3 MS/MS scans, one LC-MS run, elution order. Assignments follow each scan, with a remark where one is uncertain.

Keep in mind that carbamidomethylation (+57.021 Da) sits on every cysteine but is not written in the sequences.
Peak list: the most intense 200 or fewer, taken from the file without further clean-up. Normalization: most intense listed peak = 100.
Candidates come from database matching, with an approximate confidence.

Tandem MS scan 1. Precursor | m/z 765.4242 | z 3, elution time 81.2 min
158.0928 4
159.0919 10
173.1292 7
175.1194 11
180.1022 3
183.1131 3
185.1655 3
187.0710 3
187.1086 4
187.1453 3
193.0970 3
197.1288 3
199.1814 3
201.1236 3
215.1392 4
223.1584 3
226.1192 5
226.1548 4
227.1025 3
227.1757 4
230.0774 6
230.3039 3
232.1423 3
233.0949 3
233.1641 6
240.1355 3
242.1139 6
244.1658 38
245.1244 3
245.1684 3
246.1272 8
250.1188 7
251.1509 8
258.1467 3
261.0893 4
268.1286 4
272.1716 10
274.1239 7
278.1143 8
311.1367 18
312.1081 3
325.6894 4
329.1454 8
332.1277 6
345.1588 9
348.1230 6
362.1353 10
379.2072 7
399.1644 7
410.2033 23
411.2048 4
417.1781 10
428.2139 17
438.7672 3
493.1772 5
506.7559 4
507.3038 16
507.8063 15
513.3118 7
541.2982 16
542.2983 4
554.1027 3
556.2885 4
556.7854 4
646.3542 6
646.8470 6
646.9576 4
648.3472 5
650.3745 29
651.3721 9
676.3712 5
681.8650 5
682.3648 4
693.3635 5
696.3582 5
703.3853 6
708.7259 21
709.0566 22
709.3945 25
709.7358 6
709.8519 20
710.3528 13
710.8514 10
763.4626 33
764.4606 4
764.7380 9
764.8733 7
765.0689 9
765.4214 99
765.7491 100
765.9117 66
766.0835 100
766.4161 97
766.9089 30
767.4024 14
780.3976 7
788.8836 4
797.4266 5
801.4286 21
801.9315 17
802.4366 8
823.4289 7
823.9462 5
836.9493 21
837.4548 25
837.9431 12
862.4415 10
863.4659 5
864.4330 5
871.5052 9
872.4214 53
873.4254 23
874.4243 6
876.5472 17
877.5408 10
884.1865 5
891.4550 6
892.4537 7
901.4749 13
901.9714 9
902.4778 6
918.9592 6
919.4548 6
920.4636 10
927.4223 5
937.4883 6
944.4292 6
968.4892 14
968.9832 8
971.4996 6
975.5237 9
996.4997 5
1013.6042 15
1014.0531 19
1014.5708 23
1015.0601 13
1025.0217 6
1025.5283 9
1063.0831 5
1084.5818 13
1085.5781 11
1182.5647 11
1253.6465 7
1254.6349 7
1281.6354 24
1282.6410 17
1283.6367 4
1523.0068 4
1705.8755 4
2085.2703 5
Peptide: (ac)-GAPPGYRPSAWVHLLHQLPR
Reliability: near certain, 99%
Precursor mass error: +12.0 ppm | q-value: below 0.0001 | Protein: Protein tweety homolog 1 (Ttyh1, Q9D3A9)
Peak identities:
175.12: y1
272.17: y2
513.31: y4
650.37: y5
325.69: y5++
763.46: y6
876.55: y7
438.77: y7++
1013.60: y8
507.30: y8++
1014.05: y17++
676.37: y17+++
708.73: y18+++
268.13: b3
996.50: b10
1182.56: b11
1281.64: b12
709.85: b13++
891.46: b16++
158.09: y1-NH3
250.12: b3-H2O
240.14: a3
968.49: a10
1253.65: a12
379.21: int. LHQ
159.09: imm W
507.81: y8++ M+1
651.37: y5 M+1
709.06: y18+++ M+1
709.39: y18+++ M+2
710.35: b13++ M+1
710.85: b13++ M+2
764.46: y6 M+1
1282.64: b12 M+1
1283.64: b12 M+2

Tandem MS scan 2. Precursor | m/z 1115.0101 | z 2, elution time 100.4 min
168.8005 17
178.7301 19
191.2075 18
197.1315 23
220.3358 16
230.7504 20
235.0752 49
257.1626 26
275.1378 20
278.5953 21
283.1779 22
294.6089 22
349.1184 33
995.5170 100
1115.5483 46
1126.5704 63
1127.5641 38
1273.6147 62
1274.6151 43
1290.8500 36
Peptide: M(ox)SNYDTDLFMPYFEAIQK
Reliability: very likely, 90%
Precursor mass error: +11.2 ppm | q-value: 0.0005 | Protein: Alanine--tRNA ligase, cytoplasmic (Aars1, Q8BGQ7)
Peak identities:
995.52: y8
1126.57: y9
1273.61: y10
235.08: b2
349.12: b3
257.16: y2-H2O
1127.56: y9 M+1
1274.62: y10 M+1

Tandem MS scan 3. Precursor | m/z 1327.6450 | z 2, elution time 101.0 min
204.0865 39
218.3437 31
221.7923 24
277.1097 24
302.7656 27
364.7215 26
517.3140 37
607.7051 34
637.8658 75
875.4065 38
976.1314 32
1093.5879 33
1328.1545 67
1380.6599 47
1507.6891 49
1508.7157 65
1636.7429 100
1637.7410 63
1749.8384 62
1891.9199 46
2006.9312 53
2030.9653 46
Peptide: YGISNLDAAIEGASDDMTVVDAASLR
Reliability: toss-up, 60%
Peak identities:
517.31: y5
1507.69: y15
1636.74: y16
1749.84: y17
875.41: y17++
1891.92: y19
2006.93: y20
1637.74: y16 M+1

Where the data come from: The sample analysed here came from Mus musculus. Experimental condition: material: brain tryptic digest; dose: 100 ng peptide injected. Proteins were cut into peptides with trypsin. MS instrument: Q Exactive | fragmentation: HCD.